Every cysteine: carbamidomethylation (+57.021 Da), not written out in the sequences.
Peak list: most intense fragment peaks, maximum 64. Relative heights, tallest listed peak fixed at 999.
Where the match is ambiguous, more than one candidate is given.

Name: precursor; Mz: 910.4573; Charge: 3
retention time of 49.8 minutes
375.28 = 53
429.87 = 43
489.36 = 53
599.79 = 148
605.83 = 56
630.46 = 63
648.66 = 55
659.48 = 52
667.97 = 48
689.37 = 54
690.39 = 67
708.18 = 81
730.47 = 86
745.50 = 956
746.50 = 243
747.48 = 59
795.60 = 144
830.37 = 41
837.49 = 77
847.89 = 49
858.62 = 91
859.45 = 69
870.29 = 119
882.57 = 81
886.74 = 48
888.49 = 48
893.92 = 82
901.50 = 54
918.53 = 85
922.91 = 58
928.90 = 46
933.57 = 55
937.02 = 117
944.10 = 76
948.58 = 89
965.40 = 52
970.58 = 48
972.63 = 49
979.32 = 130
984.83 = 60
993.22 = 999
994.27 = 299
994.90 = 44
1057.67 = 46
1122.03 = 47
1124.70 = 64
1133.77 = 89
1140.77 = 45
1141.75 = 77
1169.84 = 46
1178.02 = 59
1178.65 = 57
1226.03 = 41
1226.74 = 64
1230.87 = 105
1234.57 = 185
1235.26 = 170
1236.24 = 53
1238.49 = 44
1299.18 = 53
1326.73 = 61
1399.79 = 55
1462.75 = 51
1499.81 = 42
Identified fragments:
ion	m/z
y3	375.28
y6	745.50
y7	858.62
y7^2+	429.87
y8	972.63
y10	1140.77
y11^2+	599.79
y13^2+	708.18
b4	489.36
b6	659.48
b9	886.74
b12	1141.75
b21^2+	993.22
b25^2+	1234.57
y5-H2O	630.46
b12-NH3	1124.70
y6 iso1	746.50
First choice: KAECAVGVAAAISSCGGPANIPCIISR (0.99)
Modified residues: only the fixed ones; Molecular formula: C113H193N35O37S3; Calculated mass: 2728.3459 Da; Precursor error: +1.5 ppm; Matched intensity: 49%; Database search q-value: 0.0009; From protein: Acanthaporin domain-containing protein (ACA1_116700, L8H629); Location: 90-116; Neutral mass: 2728.350 Da

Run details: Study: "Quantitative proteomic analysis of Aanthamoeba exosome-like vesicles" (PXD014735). Sample organism: Acanthamoeba castellanii. Sample conditions: strain: ATCC 30010; material: extracellular vesicles from culture supernatant; medium: PYG medium (proteose peptone yeast extract glucose); extract: exosome-like vesicle protein, trypsin digest, desalted. The protease here was trypsin. Instrument = LTQ Orbitrap; fragmentation = CID. MS2 resolution: low (0.5 m/z tolerance).